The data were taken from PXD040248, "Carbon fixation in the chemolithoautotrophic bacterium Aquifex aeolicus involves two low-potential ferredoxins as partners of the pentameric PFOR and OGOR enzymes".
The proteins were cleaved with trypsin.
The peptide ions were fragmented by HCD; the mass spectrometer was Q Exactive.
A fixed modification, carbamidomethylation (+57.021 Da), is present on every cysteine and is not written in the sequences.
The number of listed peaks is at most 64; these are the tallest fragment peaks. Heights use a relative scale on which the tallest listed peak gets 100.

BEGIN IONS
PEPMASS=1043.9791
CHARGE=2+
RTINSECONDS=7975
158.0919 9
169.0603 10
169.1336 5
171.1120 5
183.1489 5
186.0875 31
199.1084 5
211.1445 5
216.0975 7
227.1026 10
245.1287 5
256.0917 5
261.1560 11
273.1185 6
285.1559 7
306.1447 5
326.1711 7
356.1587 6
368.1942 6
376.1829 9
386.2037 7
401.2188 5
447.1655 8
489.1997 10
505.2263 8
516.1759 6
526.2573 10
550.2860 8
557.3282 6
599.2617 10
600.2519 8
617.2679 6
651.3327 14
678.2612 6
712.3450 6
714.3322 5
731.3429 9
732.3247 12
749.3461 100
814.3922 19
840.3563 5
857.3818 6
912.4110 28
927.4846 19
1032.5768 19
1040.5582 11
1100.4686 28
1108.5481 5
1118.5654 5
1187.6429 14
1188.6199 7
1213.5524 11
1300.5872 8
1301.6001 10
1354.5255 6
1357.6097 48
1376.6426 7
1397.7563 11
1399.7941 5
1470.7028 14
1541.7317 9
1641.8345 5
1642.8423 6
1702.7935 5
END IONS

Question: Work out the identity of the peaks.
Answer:
mz,ion
171.1120,b2
216.0975,internal NT
245.1287,internal PF
261.1560,y2
285.1559,b3
368.1942,b4-H2O
376.1829,y3
386.2037,b4
447.1655,internal NTCA
489.1997,internal PFED
505.2263,y4
599.2617,b6-H2O
617.2679,b6
712.3450,b7-H2O
731.3429,y6-H2O
732.3247,y6-NH3
749.3461,y6
857.3818,b9-NH3
912.4110,y7
1100.4686,y9
1213.5524,y10
1300.5872,y11
1301.6001,y11 isotope
1357.6097,y12
1470.7028,y13
1541.7317,y14

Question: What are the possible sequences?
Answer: GINTCAIGSLGMYPFEDNK - confident, 99%